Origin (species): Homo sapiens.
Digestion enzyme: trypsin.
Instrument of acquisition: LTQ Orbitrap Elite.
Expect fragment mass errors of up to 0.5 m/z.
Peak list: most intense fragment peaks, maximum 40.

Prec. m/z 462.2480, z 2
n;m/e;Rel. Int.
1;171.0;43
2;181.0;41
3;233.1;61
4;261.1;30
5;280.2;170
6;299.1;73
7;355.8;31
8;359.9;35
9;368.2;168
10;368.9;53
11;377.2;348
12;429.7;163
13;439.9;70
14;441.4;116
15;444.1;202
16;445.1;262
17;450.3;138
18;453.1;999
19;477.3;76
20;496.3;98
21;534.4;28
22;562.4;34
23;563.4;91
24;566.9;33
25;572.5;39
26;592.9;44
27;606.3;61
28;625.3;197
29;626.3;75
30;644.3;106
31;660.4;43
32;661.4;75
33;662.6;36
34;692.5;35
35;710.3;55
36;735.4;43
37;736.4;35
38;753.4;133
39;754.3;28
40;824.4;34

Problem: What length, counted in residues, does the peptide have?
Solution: Residue count: 8.

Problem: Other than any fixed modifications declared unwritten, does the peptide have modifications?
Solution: Yes, it carries a heavy SILAC label on R8.

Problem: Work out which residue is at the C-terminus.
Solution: The residue is arginine (R).

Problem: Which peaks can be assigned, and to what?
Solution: 171.0 = b_2; 181.0 = y_1; 280.2 = y_2; 299.1 = b_3; 368.2 = y_6-H2O^2; 377.2 = y_6^2; 453.1 = precursor-H2O^2; 496.3 = y_4; 625.3 = y_5; 644.3 = b_6; 735.4 = y_6-H2O; 753.4 = y_6; 754.3 = y_6 isotope; 824.4 = y_7

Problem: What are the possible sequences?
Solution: VAQETDVR(+6) - near certain